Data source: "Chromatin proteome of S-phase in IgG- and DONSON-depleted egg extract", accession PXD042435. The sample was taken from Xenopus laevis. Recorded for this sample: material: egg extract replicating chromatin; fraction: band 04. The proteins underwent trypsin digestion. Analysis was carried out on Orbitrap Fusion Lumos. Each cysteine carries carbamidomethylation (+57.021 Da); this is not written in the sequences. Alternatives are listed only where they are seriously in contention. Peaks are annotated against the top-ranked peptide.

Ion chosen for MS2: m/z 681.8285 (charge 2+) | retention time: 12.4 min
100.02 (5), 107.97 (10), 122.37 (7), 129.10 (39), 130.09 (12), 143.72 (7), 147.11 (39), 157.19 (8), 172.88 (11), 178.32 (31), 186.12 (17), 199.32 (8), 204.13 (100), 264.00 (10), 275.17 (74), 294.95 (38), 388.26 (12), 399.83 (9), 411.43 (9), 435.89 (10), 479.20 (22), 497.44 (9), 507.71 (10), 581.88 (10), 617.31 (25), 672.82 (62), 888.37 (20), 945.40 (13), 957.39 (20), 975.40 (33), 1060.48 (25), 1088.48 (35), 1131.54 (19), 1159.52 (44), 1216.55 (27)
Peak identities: y2+ = 204.13, y3+ = 275.17, prec-H2O++ = 672.82, b10+ = 1159.52, y1-H2O+ = 129.10, y1+ = 147.11, b9+ = 1088.48, b8+ = 975.40, b11+ = 1216.55, y11++ = 617.31, y10-NH3+ = 1060.48, b8-H2O++ = 479.20, b8-H2O+ = 957.39, b7+ = 888.37, y2-H2O+ = 186.12, y4+ = 388.26, y1-NH3+ = 130.09
Shortlist:
* EREEESQSLAGK, 0.99
PTMs: none | Precursor mass error: +0.1 ppm | Matched intensity: 73% | From protein: DNA topoisomerase 2 (top2a.L, Q6INT0) | Protein positions: 1175-1186 | Organism: Xenopus laevis | Measured neutral mass: 1361.642 Da